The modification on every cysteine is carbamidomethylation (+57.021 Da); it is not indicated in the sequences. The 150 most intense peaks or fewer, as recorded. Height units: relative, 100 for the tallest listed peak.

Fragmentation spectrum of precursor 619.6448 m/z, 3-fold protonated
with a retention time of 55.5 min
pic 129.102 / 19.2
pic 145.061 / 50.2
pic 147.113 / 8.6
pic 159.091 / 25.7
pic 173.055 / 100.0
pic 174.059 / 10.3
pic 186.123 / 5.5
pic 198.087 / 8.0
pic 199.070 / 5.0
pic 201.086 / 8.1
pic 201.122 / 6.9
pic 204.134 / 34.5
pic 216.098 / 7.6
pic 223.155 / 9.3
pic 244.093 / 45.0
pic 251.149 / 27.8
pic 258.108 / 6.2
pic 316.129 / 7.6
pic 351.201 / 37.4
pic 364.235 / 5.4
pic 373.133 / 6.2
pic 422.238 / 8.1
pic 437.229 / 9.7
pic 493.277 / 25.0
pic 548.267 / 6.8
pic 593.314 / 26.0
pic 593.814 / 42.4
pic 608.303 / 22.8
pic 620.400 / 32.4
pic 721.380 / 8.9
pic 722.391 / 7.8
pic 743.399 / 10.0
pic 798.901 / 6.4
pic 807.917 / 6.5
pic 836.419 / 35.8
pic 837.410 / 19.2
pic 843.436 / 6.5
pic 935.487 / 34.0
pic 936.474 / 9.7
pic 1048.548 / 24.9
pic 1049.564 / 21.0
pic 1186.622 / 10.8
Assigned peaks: y1-H2O at 129.102; a2 at 145.061; y1 at 147.113; W immonium at 159.091; b2 at 173.055; b2 isotope at 174.059; y2-H2O at 186.123; AE internal at 201.086; y2 at 204.134; a3 at 216.098; IH-CO internal at 223.155; b3 at 244.093; IH internal at 251.149; GAE internal at 258.108; EW internal at 316.129; y3 at 351.201; IHL internal at 364.235; b4 at 373.133; y4 at 422.238; WIH internal at 437.229; y5 at 493.277; y11++ at 593.314; y6 at 608.303; y7 at 721.380; y14-NH3++ at 798.901; y8 at 836.419; y9 at 935.487
Interpretation: DGAEWIHLVDLDAAFGK
Estimated confidence: secure
Chemical formula: C85H125N21O26 | Calculated monoisotopic mass: 1855.9105 Da | Share of listed intensity explained: 73% | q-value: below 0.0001 | Protein: 1-(5-phosphoribosyl)-5-[(5-phosphoribosylamino)methylideneamino] imidazole-4-carboxamide isomerase (hisA, A0A9R0NUA8) | Protein positions: 43-59 | Organism: Amycolatopsis mediterranei

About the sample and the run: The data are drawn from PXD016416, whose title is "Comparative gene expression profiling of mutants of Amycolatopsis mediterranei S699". This sample is of Amycolatopsis mediterranei S699 origin. Proteolysis was carried out with trypsin. Mass spectrometer: Q Exactive.